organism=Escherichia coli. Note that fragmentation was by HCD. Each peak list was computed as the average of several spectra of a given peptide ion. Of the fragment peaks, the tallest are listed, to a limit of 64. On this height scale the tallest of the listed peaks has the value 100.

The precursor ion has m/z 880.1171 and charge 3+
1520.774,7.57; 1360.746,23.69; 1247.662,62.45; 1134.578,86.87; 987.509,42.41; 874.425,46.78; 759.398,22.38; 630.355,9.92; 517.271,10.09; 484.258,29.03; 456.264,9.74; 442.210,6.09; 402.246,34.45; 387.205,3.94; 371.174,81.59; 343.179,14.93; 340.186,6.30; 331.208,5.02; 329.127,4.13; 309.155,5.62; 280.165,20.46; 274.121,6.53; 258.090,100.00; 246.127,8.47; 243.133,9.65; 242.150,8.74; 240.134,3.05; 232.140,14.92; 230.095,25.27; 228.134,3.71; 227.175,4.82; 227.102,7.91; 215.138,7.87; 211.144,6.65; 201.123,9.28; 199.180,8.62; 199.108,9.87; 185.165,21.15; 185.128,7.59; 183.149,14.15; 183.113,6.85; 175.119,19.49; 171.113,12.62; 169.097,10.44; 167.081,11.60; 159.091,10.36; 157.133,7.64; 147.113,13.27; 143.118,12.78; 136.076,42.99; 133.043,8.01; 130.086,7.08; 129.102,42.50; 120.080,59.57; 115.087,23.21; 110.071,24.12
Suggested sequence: M(ox)FEQAKKAAPC(cam)IIFIDEIDAVGR
Confidence: 99%
Mods: oxidation on M1 and carbamidomethylation on C11; Calculated monoisotopic mass: 2637.3295 Da; Bond coverage: 13 of 22; Organism: Escherichia coli
Peak identities:
120.080: imm F
133.043: imm C(cam)
175.119: y1
228.134: AVG internal
232.140: y2
240.134: AAP internal
329.127: APC(cam) internal
331.208: y3
371.174: PC(cam)I internal
387.205: C(cam)II internal
402.246: y4
442.210: APC(cam)I internal
484.258: PC(cam)II internal
517.271: y5
630.355: y6
759.398: y7
874.425: y8
987.509: y9
1134.578: y10
1247.662: y11
1360.746: y12
1520.774: y13